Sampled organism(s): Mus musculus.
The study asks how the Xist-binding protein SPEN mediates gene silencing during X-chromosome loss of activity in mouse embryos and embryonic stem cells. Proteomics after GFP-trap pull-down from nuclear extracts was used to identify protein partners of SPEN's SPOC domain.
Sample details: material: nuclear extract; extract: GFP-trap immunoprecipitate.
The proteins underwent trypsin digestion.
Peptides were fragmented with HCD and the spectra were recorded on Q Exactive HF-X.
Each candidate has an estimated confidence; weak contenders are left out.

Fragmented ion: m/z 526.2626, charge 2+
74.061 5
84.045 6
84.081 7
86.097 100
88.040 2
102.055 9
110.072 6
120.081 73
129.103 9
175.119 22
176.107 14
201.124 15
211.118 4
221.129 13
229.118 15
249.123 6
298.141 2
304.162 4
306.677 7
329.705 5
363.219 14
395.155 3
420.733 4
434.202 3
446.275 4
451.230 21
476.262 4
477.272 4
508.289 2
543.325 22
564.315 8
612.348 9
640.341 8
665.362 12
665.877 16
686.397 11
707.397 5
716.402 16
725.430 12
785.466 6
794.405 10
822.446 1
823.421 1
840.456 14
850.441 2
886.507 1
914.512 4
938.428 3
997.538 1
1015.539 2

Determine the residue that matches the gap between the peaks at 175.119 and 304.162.
The gap equals 129.043 and corresponds to glutamate (E), which has a residue mass of 129.043.

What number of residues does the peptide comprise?
Residues: 8.

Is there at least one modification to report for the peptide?
None.

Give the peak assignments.
175.119 is y1 +R, 304.162 is y2 +E, 451.230 is y3 +F, 201.124 is b2 +TV, 434.202 is y3-NH3, 74.061 is a1, 84.045 is imm. E-H2O, 88.040 is imm. D, 102.055 is imm. E, 120.081 is imm. F

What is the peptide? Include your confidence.
TVERDFER
ID confidence: 95%
Looks chimeric with: FTARPLVETIFER [z=3] - 249.123 is b2, 476.262 is b4, 564.315 is y4, 665.362 is y5, 686.397 is b6, 785.466 is b7, 794.405 is y6, 914.512 is b8